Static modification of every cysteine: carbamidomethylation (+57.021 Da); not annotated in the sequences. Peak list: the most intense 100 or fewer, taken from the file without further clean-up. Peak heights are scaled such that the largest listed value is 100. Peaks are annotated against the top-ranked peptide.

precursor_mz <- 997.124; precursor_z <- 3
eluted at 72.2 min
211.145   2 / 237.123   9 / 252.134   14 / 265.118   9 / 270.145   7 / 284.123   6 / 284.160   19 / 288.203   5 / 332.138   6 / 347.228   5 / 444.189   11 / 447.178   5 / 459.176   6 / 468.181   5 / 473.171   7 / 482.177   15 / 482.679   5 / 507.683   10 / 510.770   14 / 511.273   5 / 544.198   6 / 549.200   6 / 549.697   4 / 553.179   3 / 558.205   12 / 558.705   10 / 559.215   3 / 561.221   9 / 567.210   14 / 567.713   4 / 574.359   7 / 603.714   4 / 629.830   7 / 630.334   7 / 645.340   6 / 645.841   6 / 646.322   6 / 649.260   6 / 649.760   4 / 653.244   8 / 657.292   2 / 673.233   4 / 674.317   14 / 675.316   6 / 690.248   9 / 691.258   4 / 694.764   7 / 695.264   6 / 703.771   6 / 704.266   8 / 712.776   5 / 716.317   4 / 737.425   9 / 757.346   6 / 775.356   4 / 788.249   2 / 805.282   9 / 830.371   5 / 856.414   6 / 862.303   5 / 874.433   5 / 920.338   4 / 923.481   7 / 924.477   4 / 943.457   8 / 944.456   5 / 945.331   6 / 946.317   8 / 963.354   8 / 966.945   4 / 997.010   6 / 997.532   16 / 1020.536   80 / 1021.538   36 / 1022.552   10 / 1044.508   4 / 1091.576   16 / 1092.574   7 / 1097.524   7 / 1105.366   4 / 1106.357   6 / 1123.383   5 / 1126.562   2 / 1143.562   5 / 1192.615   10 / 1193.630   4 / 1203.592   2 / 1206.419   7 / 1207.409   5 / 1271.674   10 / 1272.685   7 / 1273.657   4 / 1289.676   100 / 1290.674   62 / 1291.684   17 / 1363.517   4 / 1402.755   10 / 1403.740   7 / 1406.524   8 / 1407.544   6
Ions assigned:
211.145  int. LP
237.123  int. TY-CO
252.134  int. PTA-H2O
265.118  int. TY
270.145  int. PTA
284.123  int. PGE
332.138  b2
347.228  y3
473.171  b8-H2O²⁺
482.177  b8²⁺
482.679  b8²⁺ iso1
510.770  y9²⁺
511.273  y9²⁺ iso1
553.179  b9-H2O²⁺
574.359  y5
603.714  b10-H2O²⁺
645.340  y12²⁺
645.841  y12²⁺ iso1
653.244  b11-H2O²⁺
673.233  b5-NH3
674.317  int. PGEYNI
675.316  int. PGEYNI iso1
690.248  b5
703.771  b12-H2O²⁺
704.266  b12-NH3²⁺
712.776  b12²⁺
737.425  y6
788.249  b6-NH3
805.282  b6
862.303  b7
923.481  y8
924.477  y8 iso1
945.331  b8-H2O
946.317  b8-NH3
963.354  b8
1020.536  y9
1021.538  y9 iso1
1091.576  y10
1092.574  y10 iso1
1105.366  b9-H2O
1106.357  b9-NH3
1123.383  b9
1192.615  y11
1206.419  b10-H2O
1271.674  y12-H2O
1272.685  y12-H2O iso1
1289.676  y12
1290.674  y12 iso1
1291.684  y12 iso2
1402.755  y13
1406.524  b12-H2O
What it could be:
  (+43.01)-CKDNEDGTCTVTYLPTAPGEYNITVK (50%)
  CK(+43.01)DNEDGTCTVTYLPTAPGEYNITVK (40%)
Same sequence; the site is what is uncertain.
Organism: Dreissena polymorpha
Precursor neutral mass: 2988.350 Da

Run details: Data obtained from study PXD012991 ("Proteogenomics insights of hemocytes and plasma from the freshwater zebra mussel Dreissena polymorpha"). Organism(s): Dreissena polymorpha. The protein sample was treated with trypsin for digestion. Acquisition instrument: Q Exactive.